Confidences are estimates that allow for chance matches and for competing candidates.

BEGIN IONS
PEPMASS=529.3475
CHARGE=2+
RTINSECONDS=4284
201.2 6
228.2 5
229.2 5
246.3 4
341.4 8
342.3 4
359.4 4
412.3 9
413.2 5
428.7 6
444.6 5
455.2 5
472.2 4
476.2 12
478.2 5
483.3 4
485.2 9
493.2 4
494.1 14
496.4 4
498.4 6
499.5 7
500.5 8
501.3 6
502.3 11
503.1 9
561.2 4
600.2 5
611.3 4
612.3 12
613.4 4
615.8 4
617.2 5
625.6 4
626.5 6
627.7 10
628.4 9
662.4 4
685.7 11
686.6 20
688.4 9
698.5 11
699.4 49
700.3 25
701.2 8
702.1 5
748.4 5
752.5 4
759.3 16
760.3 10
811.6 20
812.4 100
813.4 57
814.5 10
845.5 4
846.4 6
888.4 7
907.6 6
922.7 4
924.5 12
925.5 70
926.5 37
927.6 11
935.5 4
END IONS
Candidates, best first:
  K(+4.03)LLSSLGGFK(+4.03) - 99%
Molecular formula: C49H76[2H]8N12O13 | Mass error: +2.0 ppm | Share of listed intensity explained: 51% | Backbone bonds with an ion: 5 of 9 | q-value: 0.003 | Protein: Stalled ribosome sensor GCN1 (GCN1, Q92616) | Organism: Homo sapiens | Observed mass: 1056.680 Da
Annotation: {"b(2)-H2O": 228.2, "b(2)-NH3": 229.2, "b(2)": 246.3, "b(3)": 359.4, "y(4)": 412.3, "y(6)": 612.3, "y(6) isotope": 613.4, "b(6)-H2O": 628.4, "y(7)": 699.4, "y(7) isotope": 700.3, "y(8)": 812.4, "y(8) isotope": 813.4, "y(9)": 925.5, "y(9) isotope": 926.5}

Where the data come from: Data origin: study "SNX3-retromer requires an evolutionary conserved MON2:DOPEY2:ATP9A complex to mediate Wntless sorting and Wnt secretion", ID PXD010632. The material is from Homo sapiens. Sample conditions: strain: RPE-1; material: cell lysate; extract: GFP nanotrap immunoprecipitation; silac channels: GFP (light), GFP-SNX3 (medium), GFP-SNX12 (heavy). The proteins underwent trypsin digestion. Mass spectrometer LTQ Orbitrap Velos, fragmentation CID. Low-resolution MS/MS; allow 0.5 m/z on fragment masses.